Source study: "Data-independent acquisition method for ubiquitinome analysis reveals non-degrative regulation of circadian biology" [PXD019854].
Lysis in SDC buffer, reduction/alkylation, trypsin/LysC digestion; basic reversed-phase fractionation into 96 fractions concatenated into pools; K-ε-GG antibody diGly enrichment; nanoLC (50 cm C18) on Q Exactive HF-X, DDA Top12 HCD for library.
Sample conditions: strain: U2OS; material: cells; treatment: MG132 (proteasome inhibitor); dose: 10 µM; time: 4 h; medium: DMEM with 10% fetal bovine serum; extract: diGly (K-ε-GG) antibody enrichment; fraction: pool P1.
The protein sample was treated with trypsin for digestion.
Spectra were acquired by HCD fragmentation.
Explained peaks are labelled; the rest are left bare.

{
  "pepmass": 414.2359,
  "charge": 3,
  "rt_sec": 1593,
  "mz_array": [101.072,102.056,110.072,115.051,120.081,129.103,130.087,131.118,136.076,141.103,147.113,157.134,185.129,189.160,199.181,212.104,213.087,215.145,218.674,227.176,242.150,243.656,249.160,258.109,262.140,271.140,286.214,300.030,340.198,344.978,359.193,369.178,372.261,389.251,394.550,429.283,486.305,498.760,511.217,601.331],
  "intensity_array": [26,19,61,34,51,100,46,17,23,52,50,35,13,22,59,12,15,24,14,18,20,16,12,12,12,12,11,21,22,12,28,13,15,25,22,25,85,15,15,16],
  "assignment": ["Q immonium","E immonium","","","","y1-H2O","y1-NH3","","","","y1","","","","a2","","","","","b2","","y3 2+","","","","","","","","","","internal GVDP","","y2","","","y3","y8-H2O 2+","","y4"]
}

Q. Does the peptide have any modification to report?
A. Yes; a diglycine remnant of ubiquitin on K9.

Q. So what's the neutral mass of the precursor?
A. (m/z − 1.00728) × 3 = 1239.686 Da.

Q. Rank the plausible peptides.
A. {"ILQEGVDPK[GG]K": "confident, 99%"}